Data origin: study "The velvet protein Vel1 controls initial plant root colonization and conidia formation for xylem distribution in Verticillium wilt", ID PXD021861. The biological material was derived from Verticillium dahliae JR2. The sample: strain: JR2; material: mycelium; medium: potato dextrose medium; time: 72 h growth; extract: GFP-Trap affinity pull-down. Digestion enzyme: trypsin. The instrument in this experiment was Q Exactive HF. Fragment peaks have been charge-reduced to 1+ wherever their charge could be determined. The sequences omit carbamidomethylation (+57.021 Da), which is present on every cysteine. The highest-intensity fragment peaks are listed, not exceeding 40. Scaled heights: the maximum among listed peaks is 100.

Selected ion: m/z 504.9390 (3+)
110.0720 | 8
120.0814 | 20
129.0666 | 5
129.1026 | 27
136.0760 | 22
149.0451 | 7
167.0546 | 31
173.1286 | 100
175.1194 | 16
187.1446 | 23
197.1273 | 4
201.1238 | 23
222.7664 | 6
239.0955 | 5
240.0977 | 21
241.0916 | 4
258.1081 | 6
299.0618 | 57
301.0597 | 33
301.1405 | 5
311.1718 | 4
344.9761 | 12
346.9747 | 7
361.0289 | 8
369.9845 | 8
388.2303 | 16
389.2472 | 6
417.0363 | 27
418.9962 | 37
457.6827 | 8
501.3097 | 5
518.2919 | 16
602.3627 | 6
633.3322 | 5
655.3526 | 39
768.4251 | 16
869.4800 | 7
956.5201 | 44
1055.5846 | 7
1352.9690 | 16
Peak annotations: y1 +R = 175.1194; y3 +TI = 389.2472; y4 +E = 518.2919; y5 +H = 655.3526; y6 +L = 768.4251; y7 +T = 869.4800; y8 +S = 956.5201; y9 +V = 1055.5846; b2 +SL = 201.1238; a2 = 173.1286; imm H = 110.0720
Top candidate: SLEQVSTLHETIR (0.99)
Modified residues: none
Elemental formula: C64H109N19O23
Calculated mass: 1511.7944 Da
Error: +0.5 ppm
Share of listed intensity explained: 39%
Bonds covered: 9 of 12
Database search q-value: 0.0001
Observed mass: 1511.795 Da
Order taken from the database: S1-L2, E3-Q4, T11-I12